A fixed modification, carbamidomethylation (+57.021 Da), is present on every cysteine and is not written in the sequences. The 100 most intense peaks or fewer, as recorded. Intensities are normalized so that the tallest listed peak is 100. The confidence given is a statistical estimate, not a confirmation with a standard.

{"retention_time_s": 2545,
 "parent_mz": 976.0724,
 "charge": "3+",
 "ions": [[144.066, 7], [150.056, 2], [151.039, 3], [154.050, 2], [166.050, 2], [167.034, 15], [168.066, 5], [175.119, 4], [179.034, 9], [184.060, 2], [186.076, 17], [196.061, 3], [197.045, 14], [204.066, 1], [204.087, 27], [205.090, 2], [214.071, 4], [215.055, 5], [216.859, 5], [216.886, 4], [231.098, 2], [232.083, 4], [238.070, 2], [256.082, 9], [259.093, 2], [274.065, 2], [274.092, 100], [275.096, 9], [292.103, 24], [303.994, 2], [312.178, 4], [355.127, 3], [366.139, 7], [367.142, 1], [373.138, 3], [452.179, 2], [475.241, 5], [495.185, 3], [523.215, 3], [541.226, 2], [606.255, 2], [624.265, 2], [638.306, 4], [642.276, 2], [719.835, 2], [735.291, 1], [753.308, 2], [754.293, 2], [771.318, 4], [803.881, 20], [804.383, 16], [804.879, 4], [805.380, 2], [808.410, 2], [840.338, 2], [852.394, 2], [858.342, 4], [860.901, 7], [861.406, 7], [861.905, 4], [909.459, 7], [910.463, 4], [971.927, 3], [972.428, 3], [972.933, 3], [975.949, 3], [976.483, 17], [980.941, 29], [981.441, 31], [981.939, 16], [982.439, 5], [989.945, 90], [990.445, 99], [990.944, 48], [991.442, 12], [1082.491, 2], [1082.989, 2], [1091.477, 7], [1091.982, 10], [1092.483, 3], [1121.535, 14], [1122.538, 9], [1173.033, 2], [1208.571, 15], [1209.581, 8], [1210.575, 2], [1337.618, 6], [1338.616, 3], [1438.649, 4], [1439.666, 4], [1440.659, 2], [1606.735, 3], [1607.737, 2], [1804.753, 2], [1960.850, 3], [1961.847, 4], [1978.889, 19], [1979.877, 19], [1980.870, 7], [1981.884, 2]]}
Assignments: 175.119 -> y1, 312.178 -> y2, 475.241 -> y3, 638.306 -> y4, 808.410 -> y6, 909.459 -> y7, 1121.535 -> y9, 1208.571 -> y10, 1337.618 -> y11, 1438.649 -> y12, 719.835 -> y12 2+, 1606.735 -> y14, 803.881 -> y14 2+, 860.901 -> y15 2+, 259.093 -> b2, 373.138 -> b3, 541.226 -> b5, 642.276 -> b6, 771.318 -> b7, 858.342 -> b8, 1804.753 -> b16, 852.394 -> y15-NH3 2+, 355.127 -> b3-H2O, 452.179 -> b4-H2O, 523.215 -> b5-H2O, 624.265 -> b6-H2O, 753.308 -> b7-H2O, 754.293 -> b7-NH3, 840.338 -> b8-H2O, 231.098 -> a2, 144.066 -> HexNAc fragment, 168.066 -> HexNAc-2H2O, 186.076 -> HexNAc-H2O, 204.087 -> HexNAc, 274.092 -> NeuAc-H2O, 292.103 -> NeuAc, 366.139 -> HexHexNAc, 989.945 -> Y0 2+, 1091.477 -> Y1 2+, 1978.889 -> Y0, 205.090 -> HexNAc M+1, 275.096 -> NeuAc-H2O M+1, 367.142 -> HexHexNAc M+1, 804.383 -> y14 2+ M+1, 804.879 -> y14 2+ M+2, 805.380 -> y14 2+ M+3, 861.406 -> y15 2+ M+1, 861.905 -> y15 2+ M+2, 910.463 -> y7 M+1, 990.445 -> Y0 2+ M+1, 990.944 -> Y0 2+ M+2, 991.442 -> Y0 2+ M+3, 1091.982 -> Y1 2+ M+1, 1092.483 -> Y1 2+ M+2, 1122.538 -> y9 M+1, 1209.581 -> y10 M+1, 1210.575 -> y10 M+2, 1338.616 -> y11 M+1, 1607.737 -> y14 M+1, 1979.877 -> Y0 M+1, 1980.870 -> Y0 M+2, 1981.884 -> Y0 M+3
Candidate: EENPATESPDTGLYYHR + O-linked sugar of composition HexNAc1Hex1NeuAc2 (+947.323 Da) (site open)
Probability: 0.90
Measured neutral mass: 2925.195 Da

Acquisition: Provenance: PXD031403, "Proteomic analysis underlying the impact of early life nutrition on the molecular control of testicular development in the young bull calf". The specimen is from Bos taurus. Recorded for this sample: material: testes parenchyma. Protein cleavage by trypsin. MS2 spectra: HCD, acquired on Q Exactive.